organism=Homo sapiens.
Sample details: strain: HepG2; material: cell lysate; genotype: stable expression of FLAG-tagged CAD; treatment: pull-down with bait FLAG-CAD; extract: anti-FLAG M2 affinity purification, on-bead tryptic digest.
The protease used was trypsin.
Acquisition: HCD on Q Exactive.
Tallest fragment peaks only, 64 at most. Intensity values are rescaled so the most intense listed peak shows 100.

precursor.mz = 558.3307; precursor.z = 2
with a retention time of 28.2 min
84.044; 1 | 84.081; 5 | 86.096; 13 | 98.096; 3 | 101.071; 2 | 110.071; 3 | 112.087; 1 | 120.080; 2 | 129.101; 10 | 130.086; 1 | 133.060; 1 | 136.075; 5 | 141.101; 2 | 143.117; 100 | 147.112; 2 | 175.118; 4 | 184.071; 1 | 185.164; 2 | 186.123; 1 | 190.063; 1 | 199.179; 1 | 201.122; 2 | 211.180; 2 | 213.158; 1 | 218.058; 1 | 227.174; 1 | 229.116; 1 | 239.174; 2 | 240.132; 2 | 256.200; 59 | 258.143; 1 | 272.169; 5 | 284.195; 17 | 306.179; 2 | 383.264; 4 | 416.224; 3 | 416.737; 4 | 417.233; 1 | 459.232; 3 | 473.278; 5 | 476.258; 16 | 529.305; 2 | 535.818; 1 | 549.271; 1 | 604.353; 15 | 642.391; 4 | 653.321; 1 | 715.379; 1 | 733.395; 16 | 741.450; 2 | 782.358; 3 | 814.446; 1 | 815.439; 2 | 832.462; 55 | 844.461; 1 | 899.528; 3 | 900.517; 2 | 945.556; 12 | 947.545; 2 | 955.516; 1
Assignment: (cam)-IIVEKPFGR, 75%
Assigned peaks:
imm(E-H2O)	84.04
imm(K-NH3)	84.08
imm(L/I)	86.10
imm(R-NH3)	112.09
imm(F)	120.08
a1	143.12
y1	175.12
internal IV-CO	185.16
internal VE-CO	201.12
internal IV	213.16
internal VE	229.12
internal EK-H2O	240.13
a2	256.20
internal EK	258.14
b2	284.20
b3	383.26
y7 2+	416.74
y4-NH3	459.23
y8 2+	473.28
y4	476.26
y5	604.35
y6-H2O	715.38
y6	733.40
y7-H2O	814.45
y7-NH3	815.44
y7	832.46